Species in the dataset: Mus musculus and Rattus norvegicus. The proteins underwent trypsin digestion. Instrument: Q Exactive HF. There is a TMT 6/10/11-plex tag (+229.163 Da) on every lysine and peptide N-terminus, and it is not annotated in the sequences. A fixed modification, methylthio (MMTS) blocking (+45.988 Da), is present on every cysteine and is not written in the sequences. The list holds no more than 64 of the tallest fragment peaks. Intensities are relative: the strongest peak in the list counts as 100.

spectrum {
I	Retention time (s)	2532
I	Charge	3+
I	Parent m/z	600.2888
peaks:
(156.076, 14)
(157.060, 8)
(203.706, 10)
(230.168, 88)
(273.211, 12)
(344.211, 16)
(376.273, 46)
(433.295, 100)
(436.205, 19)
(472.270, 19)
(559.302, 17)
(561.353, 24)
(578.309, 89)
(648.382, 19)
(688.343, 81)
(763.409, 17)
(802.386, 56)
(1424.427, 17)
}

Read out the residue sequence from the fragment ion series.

From precursor m/z 600.2888 and charge 3+, the neutral mass comes to 1797.845 Da.

With water plus a proton (19.018) as the starting point, the y ladder from the C-terminus reads:
y1 376.273: +357.255 = K(+229.16)
y2 433.295: +57.022 = G
y3 561.353: +128.058 = Q
y4 648.382: +87.029 = S
y5 763.409: +115.027 = D
Going from the last y ion to the whole peptide (MH+): 1035.44 = an unresolved gap

b ions: N-terminus first, starting mass one proton (1.007):
b1 344.211: +343.204 = N with the terminal +229.16
b2 472.270: +128.059 = Q
b3 559.302: +87.032 = S
b4 688.343: +129.041 = E
b5 802.386: +114.043 = N

From b 802.386, y 763.409 and the neutral mass: 234.06 = a gap consistent with M(+15.99) + S

Result: NQSEN{234.06}DSQGK, incomplete where a mass is shown.

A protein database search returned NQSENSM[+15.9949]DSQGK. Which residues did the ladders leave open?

234.06: SM[+15.9949], 234.067 by calculation
Its calculated mass is 1797.857 Da, and the precursor gives 1797.845.

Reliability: 0.99
Fragment matches: 376.273 is y1, 433.295 is y2, 561.353 is y3, 648.382 is y4, 763.409 is y5, 344.211 is b1, 472.270 is b2, 559.302 is b3, 688.343 is b4, 802.386 is b5, 230.168 is cleaved tag